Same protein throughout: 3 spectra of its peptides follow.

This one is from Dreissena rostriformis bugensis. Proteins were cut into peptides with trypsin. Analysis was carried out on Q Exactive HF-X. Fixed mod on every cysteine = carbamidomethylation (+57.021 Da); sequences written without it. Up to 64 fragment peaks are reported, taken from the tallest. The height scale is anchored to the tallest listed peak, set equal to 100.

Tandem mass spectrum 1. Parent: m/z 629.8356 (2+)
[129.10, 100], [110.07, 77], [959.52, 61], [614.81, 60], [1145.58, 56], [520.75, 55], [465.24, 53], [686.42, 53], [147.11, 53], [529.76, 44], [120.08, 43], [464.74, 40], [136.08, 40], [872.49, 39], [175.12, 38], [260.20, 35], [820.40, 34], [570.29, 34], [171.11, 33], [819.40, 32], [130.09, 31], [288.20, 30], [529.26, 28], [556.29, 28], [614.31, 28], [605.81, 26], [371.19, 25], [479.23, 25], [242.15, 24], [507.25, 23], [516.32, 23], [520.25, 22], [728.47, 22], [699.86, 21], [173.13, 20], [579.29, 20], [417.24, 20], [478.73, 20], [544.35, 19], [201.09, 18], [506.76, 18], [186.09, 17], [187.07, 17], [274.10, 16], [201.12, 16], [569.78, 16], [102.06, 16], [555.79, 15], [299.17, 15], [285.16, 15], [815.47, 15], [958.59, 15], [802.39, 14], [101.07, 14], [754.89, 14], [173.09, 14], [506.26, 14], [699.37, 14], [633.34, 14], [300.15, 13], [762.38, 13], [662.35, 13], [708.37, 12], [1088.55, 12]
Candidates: {"IGESGEGLVELR": 0.99}
Peaks accounted for: 959.52 = y9 | 1145.58 = y11 | 686.42 = y6 | 872.49 = y8 | 175.12 = y1 | 171.11 = b2 | 288.20 = y2 | 516.32 = y4 | 417.24 = y3 | 274.10 = internal GES | 102.06 = imm E | 815.47 = y7 | 300.15 = b3 | 1088.55 = y10

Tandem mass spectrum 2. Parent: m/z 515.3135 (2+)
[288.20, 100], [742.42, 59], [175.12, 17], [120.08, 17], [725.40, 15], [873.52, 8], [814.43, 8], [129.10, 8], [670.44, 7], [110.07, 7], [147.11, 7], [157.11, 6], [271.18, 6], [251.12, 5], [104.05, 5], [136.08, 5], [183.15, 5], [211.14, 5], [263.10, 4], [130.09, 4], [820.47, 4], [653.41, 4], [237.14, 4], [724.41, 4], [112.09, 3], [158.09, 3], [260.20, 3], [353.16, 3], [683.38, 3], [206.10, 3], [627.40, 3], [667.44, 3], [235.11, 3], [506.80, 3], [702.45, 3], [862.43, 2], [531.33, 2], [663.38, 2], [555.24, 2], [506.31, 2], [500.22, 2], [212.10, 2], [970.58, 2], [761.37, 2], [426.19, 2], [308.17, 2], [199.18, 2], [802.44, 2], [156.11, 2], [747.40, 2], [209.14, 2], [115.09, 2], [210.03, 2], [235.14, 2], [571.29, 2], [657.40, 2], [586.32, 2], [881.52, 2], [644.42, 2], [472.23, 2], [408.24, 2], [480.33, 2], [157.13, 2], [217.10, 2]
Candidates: {"RPIIFDIR": 0.99}
Peaks accounted for: 288.20 = y2 | 742.42 = b6 | 175.12 = y1 | 120.08 = imm F | 725.40 = b6-NH3 | 873.52 = y7 | 157.11 = y1-H2O | 271.18 = y2-NH3 | 183.15 = internal PI-CO | 211.14 = internal PI | 263.10 = internal FD | 237.14 = b2-NH3 | 724.41 = b6-H2O | 112.09 = imm R-NH3 | 158.09 = y1-NH3 | 627.40 = b5 | 235.11 = internal FD-CO | 506.80 = precursor-NH3^2 | 663.38 = y5 | 506.31 = precursor-H2O^2 | 586.32 = internal PIIFD | 480.33 = b4

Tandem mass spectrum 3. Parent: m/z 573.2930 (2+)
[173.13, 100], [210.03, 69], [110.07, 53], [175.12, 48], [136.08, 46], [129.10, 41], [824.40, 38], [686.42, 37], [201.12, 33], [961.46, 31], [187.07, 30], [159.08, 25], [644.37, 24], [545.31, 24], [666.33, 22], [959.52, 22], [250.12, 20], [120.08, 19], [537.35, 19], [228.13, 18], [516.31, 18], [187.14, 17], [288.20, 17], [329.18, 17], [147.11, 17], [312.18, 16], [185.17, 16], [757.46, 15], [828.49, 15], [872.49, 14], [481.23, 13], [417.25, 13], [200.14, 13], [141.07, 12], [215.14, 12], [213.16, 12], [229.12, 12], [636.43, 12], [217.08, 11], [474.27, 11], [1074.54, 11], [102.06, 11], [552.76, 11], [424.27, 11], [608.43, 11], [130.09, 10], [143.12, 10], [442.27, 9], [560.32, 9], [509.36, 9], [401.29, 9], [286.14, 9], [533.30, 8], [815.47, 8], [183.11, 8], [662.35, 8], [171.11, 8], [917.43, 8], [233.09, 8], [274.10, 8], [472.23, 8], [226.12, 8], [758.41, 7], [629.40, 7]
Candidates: {"GESGEGLVELR": 0.99}
Peaks accounted for: 175.12 = y1 | 686.42 = y6 | 187.07 = b2 | 159.08 = a2 | 959.52 = y9 | 516.31 = y4 | 288.20 = y2 | 872.49 = y8 | 417.25 = y3 | 102.06 = imm E | 815.47 = y7 | 274.10 = b3 | 629.40 = y5

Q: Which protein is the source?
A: Prohibitin (DPMN_007351, A0A9D4RVY5, Dreissena polymorpha).

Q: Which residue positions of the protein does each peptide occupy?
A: RPIIFDIR (9-16), IGESGEGLVELR (174-185), GESGEGLVELR (175-185).

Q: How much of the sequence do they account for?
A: 20 of 219 amino acid residues (9%).